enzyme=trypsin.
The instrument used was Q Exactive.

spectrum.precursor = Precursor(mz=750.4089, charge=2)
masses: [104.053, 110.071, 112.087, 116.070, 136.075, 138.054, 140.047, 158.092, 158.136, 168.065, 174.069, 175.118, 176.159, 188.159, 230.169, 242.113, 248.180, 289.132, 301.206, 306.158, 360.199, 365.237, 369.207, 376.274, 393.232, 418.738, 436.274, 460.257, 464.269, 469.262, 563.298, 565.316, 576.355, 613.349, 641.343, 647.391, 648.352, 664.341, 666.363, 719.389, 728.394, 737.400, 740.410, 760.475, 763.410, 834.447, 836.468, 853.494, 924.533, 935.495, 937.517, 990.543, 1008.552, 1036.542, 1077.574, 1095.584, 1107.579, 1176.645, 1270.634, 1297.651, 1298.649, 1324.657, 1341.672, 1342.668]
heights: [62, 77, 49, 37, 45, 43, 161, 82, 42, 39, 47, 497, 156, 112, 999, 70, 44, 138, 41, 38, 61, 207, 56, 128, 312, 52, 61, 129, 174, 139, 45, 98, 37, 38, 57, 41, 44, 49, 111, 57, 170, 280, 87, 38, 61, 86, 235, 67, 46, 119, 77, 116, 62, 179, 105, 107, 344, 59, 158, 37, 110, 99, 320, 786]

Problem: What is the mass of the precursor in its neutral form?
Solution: 1498.803 Da = 2 × (m/z − 1.00728).

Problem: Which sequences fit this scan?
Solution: {"(+229.16)-YATTAVTASVMR": "confident, 99%"}

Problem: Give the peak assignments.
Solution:
cleaved tag	230.169
y(1)	175.118
y(11)	1107.579
b(1)	393.232
b(5)	737.400
b(6)	836.468
a(1)	365.237
y(10)	1036.542
b(2)	464.269
y(2)-NH3	289.132
y(9)	935.495
b(8)-H2O	990.543
b(4)	666.363
b(9)	1095.584
b(9)-H2O	1077.574
b(3)	565.316
y(8)	834.447
y(1)-NH3	158.092
b(7)	937.517
b(8)	1008.552
immonium M	104.053
a(2)	436.274
y(7)	763.410
b(10)-H2O	1176.645
b(5)-H2O	719.389
y(6)	664.341
immonium R-NH3	112.087
immonium Y	136.075
y(5)	563.298
b(4)-H2O	648.352
y(2)	306.158

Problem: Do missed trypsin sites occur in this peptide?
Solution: It has none.

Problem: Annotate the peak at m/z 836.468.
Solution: The peak at m/z 836.468 is b(6): the first 6 residues (YATTAV), charge 1+.

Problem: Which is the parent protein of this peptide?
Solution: Aspartyl aminopeptidase (NEMVEDRAFT_v1g238321, A7RHL4), residues 377 to 388.